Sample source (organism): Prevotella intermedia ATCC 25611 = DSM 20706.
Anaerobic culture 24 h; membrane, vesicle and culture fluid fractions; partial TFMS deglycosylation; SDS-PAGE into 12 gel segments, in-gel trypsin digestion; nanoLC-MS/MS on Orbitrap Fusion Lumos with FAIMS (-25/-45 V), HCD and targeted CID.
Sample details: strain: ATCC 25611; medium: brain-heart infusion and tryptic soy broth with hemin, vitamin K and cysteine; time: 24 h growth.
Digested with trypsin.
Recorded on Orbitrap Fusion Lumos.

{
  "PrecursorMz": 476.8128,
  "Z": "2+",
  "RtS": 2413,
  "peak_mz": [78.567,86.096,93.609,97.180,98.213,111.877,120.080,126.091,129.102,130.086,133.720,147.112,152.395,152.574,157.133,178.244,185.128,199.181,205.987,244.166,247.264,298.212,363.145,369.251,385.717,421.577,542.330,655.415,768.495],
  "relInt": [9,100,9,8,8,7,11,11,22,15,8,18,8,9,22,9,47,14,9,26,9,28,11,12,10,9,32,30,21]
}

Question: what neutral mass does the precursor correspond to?
951.611 Da, which is the difference m/z − 1.00728 multiplied by 2.

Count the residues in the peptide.
9 residues long.

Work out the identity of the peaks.
ion	m/z
y1	147.112
y2	244.166
y5	542.330
y6	655.415
y7	768.495
b2	185.128
b3	298.212
y1-18	129.102
y1-17	130.086
a2	157.133
int. ALLA	369.251
L/I immonium	86.096

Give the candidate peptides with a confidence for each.
IALLALNPK
Estimated confidence: 0.99
Other contenders: none close

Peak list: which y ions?
y1, y2, y5, y6 and y7.